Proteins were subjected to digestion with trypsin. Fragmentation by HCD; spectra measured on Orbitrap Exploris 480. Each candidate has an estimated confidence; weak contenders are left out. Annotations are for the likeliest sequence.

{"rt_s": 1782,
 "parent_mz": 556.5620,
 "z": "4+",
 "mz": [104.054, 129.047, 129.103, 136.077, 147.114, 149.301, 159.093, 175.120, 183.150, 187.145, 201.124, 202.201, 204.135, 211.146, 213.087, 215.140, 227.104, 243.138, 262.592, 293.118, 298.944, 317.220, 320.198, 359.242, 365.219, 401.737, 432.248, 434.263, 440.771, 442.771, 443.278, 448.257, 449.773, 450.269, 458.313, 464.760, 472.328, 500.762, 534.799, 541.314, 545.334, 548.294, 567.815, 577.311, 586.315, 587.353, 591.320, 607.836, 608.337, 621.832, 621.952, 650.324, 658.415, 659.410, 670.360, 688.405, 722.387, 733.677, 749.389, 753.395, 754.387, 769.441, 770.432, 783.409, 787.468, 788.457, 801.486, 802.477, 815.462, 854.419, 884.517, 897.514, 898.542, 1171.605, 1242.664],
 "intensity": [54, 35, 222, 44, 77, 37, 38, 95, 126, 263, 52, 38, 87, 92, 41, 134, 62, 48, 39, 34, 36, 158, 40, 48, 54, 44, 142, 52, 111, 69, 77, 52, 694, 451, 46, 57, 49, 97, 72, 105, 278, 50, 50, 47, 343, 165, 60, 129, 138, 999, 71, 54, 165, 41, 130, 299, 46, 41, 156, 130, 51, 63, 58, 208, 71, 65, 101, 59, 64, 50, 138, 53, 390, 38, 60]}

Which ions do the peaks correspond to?
  147.11 y1 +K
  204.14 y2 +G
  317.22 y3 +L
  432.25 y4 +D
  545.33 y5 +I
  658.42 y6 +I
  787.47 y7 +E
  884.52 y8 +P
  586.32 b10^2
  1242.66 b11 +A
  621.83 b11^2
  670.36 b12^2 +P
  783.41 b14^2 +PE
  129.10 y1-H2O
  770.43 y7-NH3
  577.31 b10-H2O^2
  104.05 imm(M)

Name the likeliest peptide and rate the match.
  KLEMVLERGDAPPEIIDLGK (prob. 0.99)
Further peaks fit a co-eluting peptide: TLPLTDIAIR, 2+, precursor 556.84. Ions: y1 175.12, b2 215.14, y3 359.24, y4 472.33, y5 587.35, y6 688.41, y7 801.49, y8 898.54